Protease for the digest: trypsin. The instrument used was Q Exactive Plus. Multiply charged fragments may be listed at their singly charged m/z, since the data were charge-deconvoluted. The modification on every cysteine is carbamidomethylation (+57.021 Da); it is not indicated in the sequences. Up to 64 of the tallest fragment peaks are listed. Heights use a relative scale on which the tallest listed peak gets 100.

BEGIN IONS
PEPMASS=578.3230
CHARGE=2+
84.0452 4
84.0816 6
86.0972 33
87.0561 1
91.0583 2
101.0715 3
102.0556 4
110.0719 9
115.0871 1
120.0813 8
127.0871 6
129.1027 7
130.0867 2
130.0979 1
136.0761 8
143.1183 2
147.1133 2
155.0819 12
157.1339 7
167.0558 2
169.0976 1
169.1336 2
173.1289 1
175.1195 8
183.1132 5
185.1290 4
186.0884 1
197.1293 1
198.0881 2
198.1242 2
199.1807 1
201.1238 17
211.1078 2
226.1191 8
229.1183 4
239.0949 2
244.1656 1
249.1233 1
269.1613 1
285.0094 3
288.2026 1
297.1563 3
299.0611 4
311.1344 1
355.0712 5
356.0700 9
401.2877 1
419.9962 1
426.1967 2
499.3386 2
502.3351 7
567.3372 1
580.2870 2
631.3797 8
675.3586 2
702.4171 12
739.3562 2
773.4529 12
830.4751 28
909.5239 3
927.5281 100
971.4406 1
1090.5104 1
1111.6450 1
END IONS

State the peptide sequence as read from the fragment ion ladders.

Given a precursor m/z of 578.3230 and a charge of 2+, the neutral mass equals 1154.631 Da.

Starting from water plus a proton (19.018), the y series reads from the C-terminus:
y1 175.1195: +156.1017 = R
y2 288.2026: +113.0831 = L/I
y3 401.2877: +113.0851 = L/I
y4 502.3351: +101.0474 = T
y5 631.3797: +129.0446 = E
y6 702.4171: +71.0374 = A
y7 773.4529: +71.0358 = A
y8 830.4751: +57.0222 = G
y9 927.5281: +97.0530 = P
Beyond the last y ion, up to the whole peptide (MH+): 228.11 = a gap that may be D + L/I, or E + V, or M + P (this step gives no order)

Putting the steps together: <gap 228.11>PGAAETLLR. This is not a full sequence. L stands for leucine or isoleucine, which have the same mass.

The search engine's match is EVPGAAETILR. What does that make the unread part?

The gap of 228.11 is EV, calculated 228.111.
The whole peptide comes to 1154.630 Da, against 1154.631 measured.

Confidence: 0.99
Assigned peaks: imm. E-H2O 84.05, imm. L/I 86.10, a1 102.06, int(PG-CO) 127.09, int(PG) 155.08, int(VP-CO) 169.13, y1 175.12, int(VP) 197.13, a2 201.12, b2-H2O 211.11, int(PGA) 226.12, b2 229.12, y2 288.20, int(PGAA) 297.16, y3 401.29, int(PGAAE) 426.20, y4 502.34, y5 631.38, y6 702.42, y7 773.45, y8 830.48, y9-H2O 909.52, y9 927.53